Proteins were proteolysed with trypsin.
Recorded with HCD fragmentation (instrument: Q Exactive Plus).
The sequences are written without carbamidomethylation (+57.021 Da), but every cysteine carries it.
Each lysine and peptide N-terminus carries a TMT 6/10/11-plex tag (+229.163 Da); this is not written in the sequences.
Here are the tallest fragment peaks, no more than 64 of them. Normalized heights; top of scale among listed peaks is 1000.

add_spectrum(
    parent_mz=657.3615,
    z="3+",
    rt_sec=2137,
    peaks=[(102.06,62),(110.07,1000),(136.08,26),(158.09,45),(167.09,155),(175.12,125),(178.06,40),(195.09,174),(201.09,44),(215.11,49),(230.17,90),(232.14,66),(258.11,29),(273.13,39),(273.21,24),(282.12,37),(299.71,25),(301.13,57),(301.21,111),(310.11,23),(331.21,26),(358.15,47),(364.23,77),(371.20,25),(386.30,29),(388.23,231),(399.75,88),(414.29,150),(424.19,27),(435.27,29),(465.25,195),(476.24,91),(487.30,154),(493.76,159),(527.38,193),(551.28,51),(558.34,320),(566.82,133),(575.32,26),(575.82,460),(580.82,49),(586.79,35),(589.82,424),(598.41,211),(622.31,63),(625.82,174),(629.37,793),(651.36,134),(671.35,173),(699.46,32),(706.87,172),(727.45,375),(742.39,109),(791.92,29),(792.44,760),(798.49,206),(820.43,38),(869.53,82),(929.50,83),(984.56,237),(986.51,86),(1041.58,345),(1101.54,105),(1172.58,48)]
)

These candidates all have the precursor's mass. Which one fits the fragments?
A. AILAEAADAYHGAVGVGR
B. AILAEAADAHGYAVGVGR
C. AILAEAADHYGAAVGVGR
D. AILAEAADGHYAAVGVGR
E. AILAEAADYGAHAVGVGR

Candidate D.

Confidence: high, 99%
Fragment matches: E immonium at 102.06, H immonium at 110.07, Y immonium at 136.08, y1-NH3 at 158.09, int GH-CO at 167.09, y1 at 175.12, int GH at 195.09, int AE at 201.09, y2-NH3 at 215.11, tag ion at 230.17, y2 at 232.14, int AAD at 258.11, int HY-CO at 273.13, a1 at 273.21, int HY at 301.13, b1 at 301.21, int DGH at 310.11, y3 at 331.21, int GHY at 358.15, y4-NH3 at 371.20, a2 at 386.30, y4 at 388.23, b2 at 414.29, y9++ at 465.25, y5 at 487.30, y10++ at 493.76, b3 at 527.38, y11++ at 551.28, y6 at 558.34, b10-H2O++ at 580.82, y12++ at 586.79, b10++ at 589.82, b4 at 598.41, y13++ at 622.31, y7 at 629.37, parent-H2O+++ at 651.36, b11++ at 671.35, a5 at 699.46, b12++ at 706.87, b5 at 727.45, b13++ at 742.39, b14++ at 791.92, y8 at 792.44, b6 at 798.49, b15++ at 820.43, b7 at 869.53, y9 at 929.50, b8 at 984.56, y10 at 986.51, b9 at 1041.58, y11 at 1101.54, y12 at 1172.58